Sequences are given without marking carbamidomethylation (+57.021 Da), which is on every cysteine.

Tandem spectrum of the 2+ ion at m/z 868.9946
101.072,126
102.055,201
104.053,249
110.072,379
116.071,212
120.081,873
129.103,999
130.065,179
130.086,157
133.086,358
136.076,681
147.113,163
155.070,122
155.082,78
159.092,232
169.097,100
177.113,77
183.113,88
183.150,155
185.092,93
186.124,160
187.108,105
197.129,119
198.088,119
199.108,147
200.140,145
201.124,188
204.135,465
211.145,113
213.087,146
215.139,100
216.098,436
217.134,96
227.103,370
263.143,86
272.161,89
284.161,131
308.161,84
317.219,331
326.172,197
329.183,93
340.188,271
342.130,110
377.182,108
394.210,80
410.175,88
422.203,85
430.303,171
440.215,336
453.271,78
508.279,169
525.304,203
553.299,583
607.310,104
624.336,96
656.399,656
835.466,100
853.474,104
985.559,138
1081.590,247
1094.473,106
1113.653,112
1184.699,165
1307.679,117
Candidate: (-17.03)-QITNIAKTIDPELLGK [0.99]
Monoisotopic mass: 1735.9720 Da
Precursor error: +1.5 ppm
Protein: N-acetylglucosamine-6-sulfatase (GNS, P15586)
Protein positions: 487-502
Observed mass: 1735.975 Da
Explained peaks: 101.07 Q immonium; 102.06 E immonium; 129.10 y1-H2O; 130.09 y1-NH3; 147.11 y1; 186.12 y2-H2O; 187.11 y2-NH3; 197.13 a2; 204.14 y2; 308.16 b3-H2O; 317.22 y3; 326.17 b3; 329.18 internal-ITN; 340.19 internal-PEL; 342.13 internal-DPE; 422.20 b4-H2O; 430.30 y4; 440.22 b4; 453.27 internal-PELL; 525.30 a5; 553.30 b5; 607.31 b6-NH3; 624.34 b6; 656.40 y6; 835.47 b8-H2O; 853.47 b8; 985.56 y9; 1081.59 b10; 1113.65 y10; 1184.70 y11; 1307.68 b12

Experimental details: The sample was obtained from Homo sapiens. Sample details: strain: EBV-transformed B-lymphoblastoid cell line; material: cells; medium: RPMI with 10% fetal calf serum; extract: HLA-DQ bound peptides, anti-DQ affinity purification and acid elution; method: nano-LC C18, Q Exactive data-dependent acquisition, positive mode. MS2 fragmentation method: HCD.